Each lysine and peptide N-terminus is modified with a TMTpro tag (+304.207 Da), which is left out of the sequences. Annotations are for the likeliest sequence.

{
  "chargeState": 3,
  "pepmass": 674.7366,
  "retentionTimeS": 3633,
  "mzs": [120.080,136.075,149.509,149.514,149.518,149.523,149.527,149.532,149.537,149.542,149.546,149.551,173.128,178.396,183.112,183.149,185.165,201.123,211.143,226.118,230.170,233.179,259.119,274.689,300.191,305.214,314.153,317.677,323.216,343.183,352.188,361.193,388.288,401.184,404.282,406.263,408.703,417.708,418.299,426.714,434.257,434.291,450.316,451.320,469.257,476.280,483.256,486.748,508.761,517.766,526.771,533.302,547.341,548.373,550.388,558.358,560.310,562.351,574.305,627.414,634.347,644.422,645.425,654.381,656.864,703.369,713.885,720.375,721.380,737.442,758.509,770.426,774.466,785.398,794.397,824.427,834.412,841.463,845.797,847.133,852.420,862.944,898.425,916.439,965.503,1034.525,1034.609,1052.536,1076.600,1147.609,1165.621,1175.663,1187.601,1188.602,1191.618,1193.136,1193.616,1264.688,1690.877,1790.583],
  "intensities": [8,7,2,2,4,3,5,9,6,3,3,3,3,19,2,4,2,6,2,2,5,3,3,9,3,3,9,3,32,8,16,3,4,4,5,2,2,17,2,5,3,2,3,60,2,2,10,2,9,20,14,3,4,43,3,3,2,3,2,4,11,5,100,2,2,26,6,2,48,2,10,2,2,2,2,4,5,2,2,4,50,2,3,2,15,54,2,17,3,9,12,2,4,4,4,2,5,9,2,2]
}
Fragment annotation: 645.43 (y3), 451.32 (y1), 1034.53 (b8-H2O), 852.42 (b6), 721.38 (b5), 548.37 (y2), 323.22 (y3^2), 703.37 (b5-H2O), 1052.54 (b8), 965.50 (b7), 1165.62 (b9), 634.35 (b4), 758.51 (y4), 1147.61 (b9-H2O), 274.69 (y2^2), 1264.69 (b10), 201.12 (int IS), 834.41 (b6-H2O), 824.43 (a6), 627.41 (y3-H2O), 183.15 (int IP-CO), 305.21 (tag ion), 533.30 (b3), 300.19 (int SLV), 173.13 (int IS-CO), 183.11 (int IS-H2O), 211.14 (int IP), 476.28 (b2), 434.29 (y1-NH3)
Match: GNGTSMISLVIPPK
P(correct): 0.99
Mods: only the fixed ones | Theoretical neutral mass: 2021.1840 Da | Precursor mass error: +1.9 ppm | Backbone bonds with an ion: 12 of 13 | Protein: Eukaryotic peptide chain release factor subunit 1 (SUP45, P12385) | Protein positions: 26-39 | Taxon: Saccharomyces cerevisiae | Measured neutral mass: 2021.188 Da

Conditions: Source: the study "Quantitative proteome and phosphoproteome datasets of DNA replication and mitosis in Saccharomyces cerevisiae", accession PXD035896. In terms of species, the sample is from Saccharomyces cerevisiae. Sample details: strain: W303; material: cells; genotype: wild type; medium: YEPD (yeast extract, peptone, glucose); method: TMT isobaric labelling. Peptides were produced with trypsin as the protease. The spectra were recorded with HCD fragmentation.